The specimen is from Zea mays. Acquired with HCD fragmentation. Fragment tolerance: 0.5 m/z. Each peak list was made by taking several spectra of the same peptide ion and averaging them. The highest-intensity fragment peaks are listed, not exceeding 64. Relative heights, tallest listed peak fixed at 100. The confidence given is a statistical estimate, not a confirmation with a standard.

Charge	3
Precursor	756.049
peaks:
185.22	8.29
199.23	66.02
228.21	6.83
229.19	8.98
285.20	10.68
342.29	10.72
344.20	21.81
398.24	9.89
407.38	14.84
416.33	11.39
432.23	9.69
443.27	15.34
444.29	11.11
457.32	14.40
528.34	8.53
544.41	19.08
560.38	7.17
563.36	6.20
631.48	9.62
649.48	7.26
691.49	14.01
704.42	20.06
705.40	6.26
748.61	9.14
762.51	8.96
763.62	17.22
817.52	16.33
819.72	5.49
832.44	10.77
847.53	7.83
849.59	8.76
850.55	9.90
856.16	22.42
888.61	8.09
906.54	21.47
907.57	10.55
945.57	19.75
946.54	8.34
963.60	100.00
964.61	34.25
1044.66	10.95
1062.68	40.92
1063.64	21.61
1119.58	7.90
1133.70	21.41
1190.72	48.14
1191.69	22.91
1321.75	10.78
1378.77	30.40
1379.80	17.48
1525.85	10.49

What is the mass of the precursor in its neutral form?
2265.125 Da, where the mass equals 3 times (m/z − 1.00728).

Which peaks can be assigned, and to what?
199.23 a2; 229.19 b4^2; 342.29 b3; 407.38 y3; 457.32 b4; 528.34 a5; 544.41 y4; 691.49 y5; 762.51 y6; 763.62 y15^2; 832.44 y7-NH3; 849.59 y7; 856.16 y18^2; 888.61 b9; 906.54 y8; 907.57 y8 M+1; 945.57 b10; 963.60 y9; 964.61 y9 M+1; 1044.66 y10-H2O; 1062.68 y10; 1063.64 y10 M+1; 1133.70 y11 or b12; 1190.72 y12; 1191.69 y12 M+1; 1321.75 y13; 1378.77 y14; 1379.80 y14 M+1; 1525.85 y15

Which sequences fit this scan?
ILDDVGGAFGMGAVGGSAFHFIK
Posterior probability: 99%

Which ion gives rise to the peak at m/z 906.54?
m/z 906.54 corresponds to y8, i.e. the last 8 residues (GSAFHFIK), charge 1+.